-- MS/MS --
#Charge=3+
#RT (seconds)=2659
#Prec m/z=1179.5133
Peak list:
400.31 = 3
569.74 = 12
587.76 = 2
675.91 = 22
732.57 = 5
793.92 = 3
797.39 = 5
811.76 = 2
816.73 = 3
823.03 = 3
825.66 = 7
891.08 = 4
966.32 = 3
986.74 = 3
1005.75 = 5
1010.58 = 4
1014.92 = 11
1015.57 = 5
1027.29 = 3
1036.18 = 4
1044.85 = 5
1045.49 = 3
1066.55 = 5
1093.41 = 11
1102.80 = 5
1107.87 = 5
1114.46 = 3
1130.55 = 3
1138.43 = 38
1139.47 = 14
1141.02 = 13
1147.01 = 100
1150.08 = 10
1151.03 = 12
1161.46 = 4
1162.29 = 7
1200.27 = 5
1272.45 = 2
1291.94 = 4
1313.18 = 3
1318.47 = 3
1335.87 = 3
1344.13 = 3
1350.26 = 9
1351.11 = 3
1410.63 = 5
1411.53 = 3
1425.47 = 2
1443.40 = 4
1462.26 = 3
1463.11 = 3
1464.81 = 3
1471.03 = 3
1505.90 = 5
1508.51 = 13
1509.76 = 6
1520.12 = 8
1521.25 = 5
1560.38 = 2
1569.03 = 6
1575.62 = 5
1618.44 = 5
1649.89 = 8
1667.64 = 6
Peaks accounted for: y4 = 400.31, y11(2+) = 569.74, y13(2+) = 675.91, y19(2+) = 1014.92, b20-98(2+) = 1044.85, b21-98(2+) or b11-17 = 1093.41, y11 = 1138.43, y11+i = 1139.47, precursor-98(3+) = 1147.01, b22-98(2+) = 1151.03, y24-98(2+) = 1272.45, y13 = 1350.26, y13+i = 1351.11, b14-98 = 1410.63, b14-98+i = 1411.53, b14 = 1508.51, b29-98(2+) = 1520.12, y15-17 = 1575.62, b31-98(2+) = 1618.44, y16 = 1649.89
First choice: DGS[+79.9663]GENLAASQERLPS[+79.9663]DGELPDPGPC[+57.0215]AQQPVGK
Estimated probability: 0.80
Alternatives: DGS[+79.9663]GENLAAS[+79.9663]QERLPSDGELPDPGPC[+57.0215]AQQPVGK (0.05); DGSGENLAAS[+79.9663]QERLPS[+79.9663]DGELPDPGPC[+57.0215]AQQPVGK (0.05)
The doubt is over which residue is modified.
Precursor neutral mass: 3535.518 Da

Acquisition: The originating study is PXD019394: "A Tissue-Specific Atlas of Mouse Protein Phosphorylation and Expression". Biological source: Mus musculus. Protease: trypsin. The instrument was LTQ Orbitrap, and the fragmentation method was CID. Fragment masses are of low resolution, good to about 0.5 m/z.